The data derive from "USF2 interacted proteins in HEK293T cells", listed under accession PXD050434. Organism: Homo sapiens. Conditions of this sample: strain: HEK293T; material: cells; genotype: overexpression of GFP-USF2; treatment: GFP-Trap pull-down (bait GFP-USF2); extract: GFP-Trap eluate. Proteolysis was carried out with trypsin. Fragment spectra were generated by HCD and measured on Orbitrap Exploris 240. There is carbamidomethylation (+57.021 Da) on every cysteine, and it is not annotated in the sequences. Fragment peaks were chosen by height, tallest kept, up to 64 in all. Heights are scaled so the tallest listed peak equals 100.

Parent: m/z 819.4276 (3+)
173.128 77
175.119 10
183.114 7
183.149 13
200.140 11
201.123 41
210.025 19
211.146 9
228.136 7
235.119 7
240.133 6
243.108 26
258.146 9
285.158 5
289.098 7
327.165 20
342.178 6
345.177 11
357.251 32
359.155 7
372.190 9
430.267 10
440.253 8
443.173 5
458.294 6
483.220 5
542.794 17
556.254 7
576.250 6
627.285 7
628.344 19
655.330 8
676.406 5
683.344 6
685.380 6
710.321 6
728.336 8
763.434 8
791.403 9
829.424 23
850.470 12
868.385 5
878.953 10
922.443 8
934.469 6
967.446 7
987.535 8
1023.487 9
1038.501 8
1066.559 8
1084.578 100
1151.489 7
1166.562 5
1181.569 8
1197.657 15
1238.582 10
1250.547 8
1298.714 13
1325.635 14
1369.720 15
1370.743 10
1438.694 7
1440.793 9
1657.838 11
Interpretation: SLSGLNQVGCAATLPHSSAFTPLK - high, 98%
Modifications: only the fixed ones; Chemical formula: C107H174N30O34S; Precursor mass error: +3.3 ppm; Intensity explained: 71%; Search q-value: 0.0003; Protein match: DISP complex protein LRCH3 (LRCH3, Q96II8); Position in protein: 549-572; Organism: Homo sapiens; Residues the ladder does not order: S1-L2, S3-G4, L5-Q7, G9-C10, A19-F20, P22-K24
Matched peaks:
- 173.128: a2
- 183.114: b2-H2O
- 183.149: int(LP-CO)
- 200.140: int(LN-CO)
- 201.123: b2
- 211.146: int(LP)
- 228.136: int(LN)
- 235.119: int(PH)
- 240.133: int(LSG-H2O)
- 243.108: int(NQ)
- 258.146: int(LSG)
- 285.158: int(GLN)
- 289.098: int(GCA)
- 327.165: b4-H2O
- 342.178: int(NQV)
- 345.177: b4
- 357.251: y3
- 372.190: int(SGLN)
- 440.253: b5-H2O
- 458.294: y4
- 542.794: y10++
- 627.285: int(PHSSAF)
- 676.406: y6
- 683.344: b7-NH3
- 685.380: y13++
- 763.434: y7
- 829.424: y16++
- 850.470: y8
- 878.953: y17++
- 934.469: y18-NH3++
- 987.535: y9
- 1066.559: y10-H2O
- 1084.578: y10
- 1197.657: y11
- 1298.714: y12
- 1440.793: y14
- 1657.838: y16